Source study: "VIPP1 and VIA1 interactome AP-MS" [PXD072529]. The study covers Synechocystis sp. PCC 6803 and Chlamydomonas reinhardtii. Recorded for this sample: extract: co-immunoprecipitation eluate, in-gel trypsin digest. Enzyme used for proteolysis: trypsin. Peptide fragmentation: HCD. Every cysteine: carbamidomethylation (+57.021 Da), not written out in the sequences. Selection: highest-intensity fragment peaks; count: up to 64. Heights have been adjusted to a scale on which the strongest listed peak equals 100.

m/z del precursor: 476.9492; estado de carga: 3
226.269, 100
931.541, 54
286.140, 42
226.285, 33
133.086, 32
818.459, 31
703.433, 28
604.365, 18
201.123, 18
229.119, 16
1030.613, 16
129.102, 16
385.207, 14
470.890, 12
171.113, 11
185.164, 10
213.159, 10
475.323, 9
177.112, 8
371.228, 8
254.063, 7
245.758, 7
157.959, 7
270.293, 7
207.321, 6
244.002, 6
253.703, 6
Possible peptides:
#1 LGDLVLDVESLKK, 99%
Mods: none
Error: +1.6 ppm
Bonds covered: 8 of 12
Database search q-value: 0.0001
From protein: ABC transporter domain-containing protein (CHLRE_07g335400v5, A8JCJ9)
Residues: 412-424
Organism: Chlamydomonas reinhardtii
Precursor neutral mass: 1427.826 Da
Order not fixed by the main ion series: L1-G2, S10-K13
Ions assigned: {"y4": 475.323, "y5 +E": 604.365, "y6 +V": 703.433, "y7 +D": 818.459, "y8 +L": 931.541, "y9 +V": 1030.613, "b2 +LG": 171.113, "b3 +D": 286.140, "y1-18": 129.102, "internal-GDLV": 385.207}